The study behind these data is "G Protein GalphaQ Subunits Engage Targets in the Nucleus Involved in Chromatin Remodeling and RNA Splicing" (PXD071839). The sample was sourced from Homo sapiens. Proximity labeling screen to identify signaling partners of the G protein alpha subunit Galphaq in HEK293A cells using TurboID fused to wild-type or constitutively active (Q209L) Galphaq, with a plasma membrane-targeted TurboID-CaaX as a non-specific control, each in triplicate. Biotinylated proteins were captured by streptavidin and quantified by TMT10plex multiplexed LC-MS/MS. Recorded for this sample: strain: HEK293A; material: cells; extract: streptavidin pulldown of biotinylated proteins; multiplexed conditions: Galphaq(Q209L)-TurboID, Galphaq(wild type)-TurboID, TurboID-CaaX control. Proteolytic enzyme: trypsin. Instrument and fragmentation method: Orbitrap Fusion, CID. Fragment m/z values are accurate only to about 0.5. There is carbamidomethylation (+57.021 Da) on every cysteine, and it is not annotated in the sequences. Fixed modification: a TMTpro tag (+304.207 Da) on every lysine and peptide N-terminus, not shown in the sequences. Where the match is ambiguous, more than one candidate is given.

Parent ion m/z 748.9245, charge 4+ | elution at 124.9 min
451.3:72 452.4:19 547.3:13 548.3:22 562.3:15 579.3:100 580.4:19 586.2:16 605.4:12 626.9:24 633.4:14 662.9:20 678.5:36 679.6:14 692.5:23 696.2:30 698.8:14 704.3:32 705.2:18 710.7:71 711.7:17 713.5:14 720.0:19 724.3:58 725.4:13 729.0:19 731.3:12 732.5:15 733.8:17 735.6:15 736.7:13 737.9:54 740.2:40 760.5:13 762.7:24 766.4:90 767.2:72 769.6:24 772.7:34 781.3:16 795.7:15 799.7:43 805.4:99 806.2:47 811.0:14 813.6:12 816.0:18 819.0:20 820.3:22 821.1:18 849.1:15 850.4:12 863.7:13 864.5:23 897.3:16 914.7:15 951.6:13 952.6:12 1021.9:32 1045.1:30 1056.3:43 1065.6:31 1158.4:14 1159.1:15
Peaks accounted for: 451.3 is y1 +K, 579.3 is y2 +Q, 678.5 is y3 +V, 864.5 is y4 +W, 951.6 is y5 +S, 662.9 is b6^2, 769.6 is b9^2 +GGV, 820.3 is b10^2 +T, 863.7 is b11^2 +S, 1021.9 is b14^2 +TSQ, 1158.4 is b16^2 +SW, 760.5 is b9-H2O^2, 811.0 is b10-H2O^2, 452.4 is y1 13C, 580.4 is y2 13C, 679.6 is y3 13C
Putative peptide: KPTEFIGGVTSTSQSWVQK
Confidence: firm, 99%
PTMs: only the fixed ones | Chemical formula: C117[13C]21H221N27[15N]6O39 | Explained intensity: 26% | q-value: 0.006 | Source protein: Band 4.1-like protein 3 (EPB41L3, Q9Y2J2) | Residues: 807-825 | Organism: Homo sapiens | Neutral mass: 2991.669 Da | Order not shown by the fragments: K1-I6, G7-V9, T12-Q14